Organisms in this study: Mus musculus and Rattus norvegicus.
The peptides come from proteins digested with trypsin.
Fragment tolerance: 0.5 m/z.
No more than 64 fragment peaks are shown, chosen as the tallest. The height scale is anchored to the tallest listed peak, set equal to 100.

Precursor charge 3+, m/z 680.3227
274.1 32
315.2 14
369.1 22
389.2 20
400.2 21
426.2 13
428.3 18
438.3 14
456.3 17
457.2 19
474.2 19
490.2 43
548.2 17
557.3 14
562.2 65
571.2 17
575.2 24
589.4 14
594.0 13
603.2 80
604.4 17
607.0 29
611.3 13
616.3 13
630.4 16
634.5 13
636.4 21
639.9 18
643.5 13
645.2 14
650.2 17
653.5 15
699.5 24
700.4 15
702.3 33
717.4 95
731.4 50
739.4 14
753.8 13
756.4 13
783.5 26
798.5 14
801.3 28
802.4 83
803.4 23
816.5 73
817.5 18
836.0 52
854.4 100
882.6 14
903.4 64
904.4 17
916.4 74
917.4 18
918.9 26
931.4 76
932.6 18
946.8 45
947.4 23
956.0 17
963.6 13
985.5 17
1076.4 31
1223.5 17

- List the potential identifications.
  [Gln->pyro-Glu]-QPC[Carbamidomethyl]PHVVDC[Carbamidomethyl]FVSRPTEK - secure

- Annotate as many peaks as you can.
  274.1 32 unassigned
315.2 14 unassigned
369.1 22 b3
389.2 20 unassigned
400.2 21 unassigned
426.2 13 unassigned
428.3 18 unassigned
438.3 14 unassigned
456.3 17 y4-H2O
457.2 19 y4-NH3
474.2 19 y4
490.2 43 unassigned
548.2 17 unassigned
557.3 14 unassigned
562.2 65 y9++
571.2 17 unassigned
575.2 24 a5
589.4 14 unassigned
594.0 13 unassigned
603.2 80 b5
604.4 17 b5 iso1
607.0 29 unassigned
611.3 13 unassigned
616.3 13 unassigned
630.4 16 y5
634.5 13 unassigned
636.4 21 unassigned
639.9 18 unassigned
643.5 13 unassigned
645.2 14 unassigned
650.2 17 unassigned
653.5 15 unassigned
699.5 24 unassigned
700.4 15 unassigned
702.3 33 b6
717.4 95 y6
731.4 50 unassigned
739.4 14 unassigned
753.8 13 unassigned
756.4 13 unassigned
783.5 26 b13++
798.5 14 unassigned
801.3 28 b7
802.4 83 unassigned
803.4 23 unassigned
816.5 73 y7
817.5 18 y7 iso1
836.0 52 y14++
854.4 100 unassigned
882.6 14 b15++
903.4 64 unassigned
904.4 17 unassigned
916.4 74 b8
917.4 18 b8 iso1
918.9 26 unassigned
931.4 76 unassigned
932.6 18 unassigned
946.8 45 b16++
947.4 23 unassigned
956.0 17 unassigned
963.6 13 y8
985.5 17 unassigned
1076.4 31 b9
1223.5 17 b10

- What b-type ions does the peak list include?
  b3, b5, b6, b7, b8, b9, b10, b13, b15 and b16.

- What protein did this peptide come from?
  Gap junction gamma-2 protein (Gjc2, Q8BQU6, Mus musculus), residues 247 to 263; the same sequence is also encoded elsewhere (other genes: 3).